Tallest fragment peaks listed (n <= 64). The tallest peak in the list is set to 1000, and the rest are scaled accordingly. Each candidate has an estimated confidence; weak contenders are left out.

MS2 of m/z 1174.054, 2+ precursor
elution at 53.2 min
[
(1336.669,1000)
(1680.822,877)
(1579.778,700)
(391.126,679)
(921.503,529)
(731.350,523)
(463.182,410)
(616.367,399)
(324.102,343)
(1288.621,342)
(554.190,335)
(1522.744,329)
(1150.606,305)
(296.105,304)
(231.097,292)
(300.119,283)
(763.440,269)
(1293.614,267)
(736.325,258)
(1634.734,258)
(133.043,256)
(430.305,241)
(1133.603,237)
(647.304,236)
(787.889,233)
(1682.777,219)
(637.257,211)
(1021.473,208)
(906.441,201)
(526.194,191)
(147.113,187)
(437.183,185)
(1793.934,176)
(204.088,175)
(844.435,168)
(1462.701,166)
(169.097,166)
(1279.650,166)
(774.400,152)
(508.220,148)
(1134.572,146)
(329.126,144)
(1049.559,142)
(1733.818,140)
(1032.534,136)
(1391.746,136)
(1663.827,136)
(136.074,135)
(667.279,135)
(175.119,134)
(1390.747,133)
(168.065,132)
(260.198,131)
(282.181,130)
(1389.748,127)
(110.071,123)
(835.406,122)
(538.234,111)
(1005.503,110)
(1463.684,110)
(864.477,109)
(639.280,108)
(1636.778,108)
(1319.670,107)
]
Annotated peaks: 147.113 y1+; 260.198 y2+; 430.305 y4+; 616.367 y6+; 763.440 y7+; 864.477 y8+; 921.503 y9+; 1049.559 y10+; 1150.606 y11+; 1279.650 y12+; 1336.669 y13+; 1522.744 y14+; 1579.778 y15+; 1680.822 y16+; 1793.934 y17+; 231.097 b2+; 391.126 b3+; 554.190 b4+; 667.279 b5+; 1032.534 y10-NH3+; 1133.603 y11-NH3+; 1319.670 y13-NH3+; 526.194 a4+; 639.280 a5+; 296.105 int(C(cam)Y-CO); 324.102 int(C(cam)Y); 437.183 int(C(cam)YI); 538.234 int(C(cam)YIT); 133.043 immonium C(cam); 136.074 immonium Y
Proposed peptides:
  TEC(cam)YITGWGETQGTFGEGLLK - firm
PTMs: carbamidomethylation on C3
Calculated monoisotopic mass: 2346.0838 Da
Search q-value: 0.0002
Protein match: Plasminogen (PLG, P06868)
Protein's organism: Bos taurus
Observed mass: 2346.093 Da

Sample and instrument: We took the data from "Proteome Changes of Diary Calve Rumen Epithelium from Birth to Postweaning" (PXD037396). The sample comes from Bos taurus. Recorded for this sample: strain: Holstein; material: rumen epithelium. Digestion of the proteins employed trypsin. The instrument in this experiment was Q Exactive HF; ions were fragmented by HCD.